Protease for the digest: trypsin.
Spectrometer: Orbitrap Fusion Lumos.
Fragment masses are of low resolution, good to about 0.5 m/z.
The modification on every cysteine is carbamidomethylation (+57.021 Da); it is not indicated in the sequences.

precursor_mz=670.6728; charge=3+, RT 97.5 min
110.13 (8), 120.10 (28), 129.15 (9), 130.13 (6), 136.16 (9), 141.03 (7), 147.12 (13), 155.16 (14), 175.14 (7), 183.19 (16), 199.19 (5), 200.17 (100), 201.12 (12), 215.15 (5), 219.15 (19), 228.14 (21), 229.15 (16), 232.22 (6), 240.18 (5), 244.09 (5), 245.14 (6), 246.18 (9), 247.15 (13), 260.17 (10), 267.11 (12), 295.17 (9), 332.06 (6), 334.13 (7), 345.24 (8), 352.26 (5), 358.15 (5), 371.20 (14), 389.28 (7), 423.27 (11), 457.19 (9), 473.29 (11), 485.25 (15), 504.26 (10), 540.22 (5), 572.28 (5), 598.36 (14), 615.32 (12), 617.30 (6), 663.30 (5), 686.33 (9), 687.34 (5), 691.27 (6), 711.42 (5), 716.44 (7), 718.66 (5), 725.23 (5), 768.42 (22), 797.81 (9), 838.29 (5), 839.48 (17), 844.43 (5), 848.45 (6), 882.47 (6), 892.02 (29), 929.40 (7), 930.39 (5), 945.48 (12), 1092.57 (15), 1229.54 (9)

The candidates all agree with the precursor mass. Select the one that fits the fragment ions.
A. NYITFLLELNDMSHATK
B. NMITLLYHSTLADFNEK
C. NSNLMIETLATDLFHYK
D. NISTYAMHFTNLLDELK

It's D: NISTYAMHFTNLLDELK. Matched ions (b and y): 3 for A, 5 for B, 2 for C and 17 for D.

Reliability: 0.99
Peak annotations:
110.13 immonium H
120.10 immonium F
129.15 y1-H2O+
136.16 immonium Y
147.12 y1+
200.17 a2+
228.14 b2+
260.17 y2+
371.20 y3-H2O+
389.28 y3+
473.29 y8++
504.26 y4+
615.32 y10++
617.30 y5+
716.44 y12++
797.81 y13++
839.48 y14-H2O++
844.43 y7+
848.45 y14++
892.02 y15++
945.48 y8+
1092.57 y9+
1229.54 y10+